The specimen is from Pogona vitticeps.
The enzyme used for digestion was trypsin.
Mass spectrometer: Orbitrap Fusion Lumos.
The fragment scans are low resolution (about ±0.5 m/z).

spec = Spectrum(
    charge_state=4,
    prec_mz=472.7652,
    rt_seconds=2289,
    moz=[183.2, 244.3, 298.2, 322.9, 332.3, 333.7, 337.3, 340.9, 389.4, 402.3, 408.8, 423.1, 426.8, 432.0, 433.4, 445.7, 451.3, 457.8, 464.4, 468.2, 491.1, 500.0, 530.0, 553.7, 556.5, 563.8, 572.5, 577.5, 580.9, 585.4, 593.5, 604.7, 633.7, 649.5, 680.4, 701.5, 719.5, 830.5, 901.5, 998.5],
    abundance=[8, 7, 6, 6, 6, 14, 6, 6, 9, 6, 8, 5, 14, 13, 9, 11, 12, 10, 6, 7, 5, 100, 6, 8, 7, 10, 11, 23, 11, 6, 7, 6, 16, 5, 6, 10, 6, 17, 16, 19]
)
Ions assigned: 500.0 (y9²⁺) | 998.5 (y9) | 830.5 (y7) | 901.5 (y8) | 333.7 (y9³⁺) | 451.3 (y8²⁺) | 445.7 (b8²⁺) | 572.5 (y5) | 701.5 (y6) | 563.8 (y15³⁺) | 389.4 (b7²⁺) | 183.2 (b2-NH3) | 556.5 (y10²⁺) | 530.0 (b10²⁺) | 680.4 (b6) | 340.9 (b6²⁺) | 337.3 (b3) | 402.3 (y3) | 585.4 (b11-H2O²⁺)
Putative peptide: AQHQKSPLPAEEGLKVR
Certainty: 99%
Modifications: none
Elemental formula: C82H138N26O25
Error: -0.5 ppm
Matched intensity: 60%
Cleavages seen: 10 of 16
Protein: Protein-glutamine gamma-glutamyltransferase 2 (TGM2, A0ABM5G4V5)
Residues: 458-474
Species: Pogona vitticeps
Order taken from the database: A1-Q2, Q4-S6, G13-L14, K15-R17